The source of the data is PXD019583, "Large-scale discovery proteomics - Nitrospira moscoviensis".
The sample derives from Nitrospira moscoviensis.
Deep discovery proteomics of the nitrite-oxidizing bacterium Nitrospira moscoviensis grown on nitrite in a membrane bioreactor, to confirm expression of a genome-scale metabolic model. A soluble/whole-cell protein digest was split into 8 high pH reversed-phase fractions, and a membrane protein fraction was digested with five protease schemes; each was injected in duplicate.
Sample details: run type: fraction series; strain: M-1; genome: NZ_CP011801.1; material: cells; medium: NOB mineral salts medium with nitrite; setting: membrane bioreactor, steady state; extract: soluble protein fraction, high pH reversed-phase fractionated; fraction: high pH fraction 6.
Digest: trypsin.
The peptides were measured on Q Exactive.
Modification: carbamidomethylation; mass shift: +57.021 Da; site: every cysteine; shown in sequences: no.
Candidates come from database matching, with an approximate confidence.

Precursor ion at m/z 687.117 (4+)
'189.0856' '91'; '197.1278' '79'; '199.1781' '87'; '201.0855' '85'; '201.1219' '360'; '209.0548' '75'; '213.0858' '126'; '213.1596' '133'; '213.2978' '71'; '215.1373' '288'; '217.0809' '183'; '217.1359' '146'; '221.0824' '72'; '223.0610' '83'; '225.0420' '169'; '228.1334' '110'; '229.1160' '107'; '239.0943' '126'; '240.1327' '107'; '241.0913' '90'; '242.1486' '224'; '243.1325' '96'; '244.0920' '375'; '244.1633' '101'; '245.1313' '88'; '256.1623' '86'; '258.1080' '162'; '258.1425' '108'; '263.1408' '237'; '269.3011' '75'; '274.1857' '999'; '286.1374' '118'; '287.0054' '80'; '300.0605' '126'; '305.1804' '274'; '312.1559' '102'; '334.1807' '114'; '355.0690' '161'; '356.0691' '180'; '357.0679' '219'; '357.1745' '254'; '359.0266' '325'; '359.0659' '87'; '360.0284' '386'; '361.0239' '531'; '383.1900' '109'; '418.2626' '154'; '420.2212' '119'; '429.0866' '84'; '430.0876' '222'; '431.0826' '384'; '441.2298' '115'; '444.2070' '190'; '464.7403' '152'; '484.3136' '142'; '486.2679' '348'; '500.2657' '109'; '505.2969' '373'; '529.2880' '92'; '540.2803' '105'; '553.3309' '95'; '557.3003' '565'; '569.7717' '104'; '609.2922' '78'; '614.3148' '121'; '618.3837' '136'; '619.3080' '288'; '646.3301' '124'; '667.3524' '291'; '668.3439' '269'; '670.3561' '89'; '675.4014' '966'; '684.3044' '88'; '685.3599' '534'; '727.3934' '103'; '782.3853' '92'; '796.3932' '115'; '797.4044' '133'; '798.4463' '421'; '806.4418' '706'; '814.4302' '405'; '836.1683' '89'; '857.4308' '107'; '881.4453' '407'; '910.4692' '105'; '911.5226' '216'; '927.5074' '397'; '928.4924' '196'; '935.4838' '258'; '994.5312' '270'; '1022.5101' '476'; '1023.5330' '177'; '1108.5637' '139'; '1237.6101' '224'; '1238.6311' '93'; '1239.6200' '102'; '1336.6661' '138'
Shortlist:
* VDGRPAAVDLNEVVGEAAALLQAPDVR (prob. 99%)
PTMs: none
Chemical formula: C118H197N35O40
Calculated monoisotopic mass: 2744.4457 Da
Share of listed intensity explained: 34%
Bond coverage: 13 of 26
From protein: histidine kinase (NITMOv2_2503, A0A0K2GD94)
Explained peaks:
- internal PAA, 240.13
- internal AAV, 242.15
- internal VVG, 256.16
- internal GEA, 258.11
- b(5)++, 263.14
- y(2), 274.19
- internal AVD, 286.14
- internal PDV, 312.16
- b(7)++, 334.18
- internal LNE, 357.17
- internal APDV, 383.19
- b(9)++, 441.23
- y(4), 486.27
- y(5)-NH3, 540.28
- y(5), 557.30
- b(12)++, 619.31
- b(7), 667.35
- y(6)-NH3, 668.34
- y(6), 685.36
- y(7), 798.45
- b(9), 881.45
- y(8), 911.52
- b(10), 994.53
- b(11), 1108.56
- b(12), 1237.61
- b(13), 1336.67
Probable second peptide in the scan: SLNEIKEILSEMGLSLGTK [z=3] - b(2) 201.12, y(3) 305.18, y(4) 418.26, b(4) 444.21, y(5) 505.30, y(6) 618.38, y(7) 675.40, y(8) 806.44, b(7) 814.43, b(8) 927.51, y(9) 935.48, y(10) 1022.51